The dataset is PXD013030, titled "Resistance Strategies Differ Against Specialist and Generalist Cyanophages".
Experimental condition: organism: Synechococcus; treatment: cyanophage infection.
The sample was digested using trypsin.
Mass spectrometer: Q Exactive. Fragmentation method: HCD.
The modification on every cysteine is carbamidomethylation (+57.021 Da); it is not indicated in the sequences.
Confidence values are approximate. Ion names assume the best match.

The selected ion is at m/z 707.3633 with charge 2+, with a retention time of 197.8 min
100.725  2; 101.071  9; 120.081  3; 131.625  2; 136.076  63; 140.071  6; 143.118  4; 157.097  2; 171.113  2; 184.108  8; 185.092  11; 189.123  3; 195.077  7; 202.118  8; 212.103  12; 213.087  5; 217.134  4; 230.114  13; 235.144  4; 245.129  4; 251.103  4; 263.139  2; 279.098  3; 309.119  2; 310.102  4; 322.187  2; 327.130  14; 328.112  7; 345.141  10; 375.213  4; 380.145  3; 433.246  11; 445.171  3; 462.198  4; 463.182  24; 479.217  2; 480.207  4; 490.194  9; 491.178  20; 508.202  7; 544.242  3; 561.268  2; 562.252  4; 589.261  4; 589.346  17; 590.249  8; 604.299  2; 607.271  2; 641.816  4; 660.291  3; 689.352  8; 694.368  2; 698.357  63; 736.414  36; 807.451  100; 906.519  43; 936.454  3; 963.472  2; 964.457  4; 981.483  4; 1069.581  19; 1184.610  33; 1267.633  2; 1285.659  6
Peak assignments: 189.12 is y2; 433.25 is y4; 589.35 is y5; 736.41 is y6; 807.45 is y7; 906.52 is y8; 1069.58 is y9; 1184.61 is y10; 1285.66 is y11; 230.11 is b2; 345.14 is b3; 508.20 is b4; 607.27 is b5; 981.48 is b8; 641.82 is b11++; 171.11 is y2-H2O; 212.10 is b2-H2O; 213.09 is b2-NH3; 327.13 is b3-H2O; 328.11 is b3-NH3; 490.19 is b4-H2O; 491.18 is b4-NH3; 589.26 is b5-H2O; 590.25 is b5-NH3; 963.47 is b8-H2O; 964.46 is b8-NH3; 604.30 is b10-H2O++; 101.07 is a1; 202.12 is a2; 480.21 is a4; 698.36 is precursor-H2O++; 217.13 is int. PF-CO; 235.14 is int. YV-CO; 245.13 is int. PF; 251.10 is int. DY-CO; 263.14 is int. YV; 279.10 is int. DY; 375.21 is int. AFR; 380.15 is int. TDY; 479.22 is int. TDYV; 120.08 is immonium F; 136.08 is immonium Y
Top hit: QTDYVAFRPFGI - 0.99
Modified residues: none
Formula: C67H96N16O18
Calculated mass: 1412.7089 Da
Bonds covered: 10 of 11
Precursor neutral mass: 1412.712 Da
Stretches of unproven order: P9-F10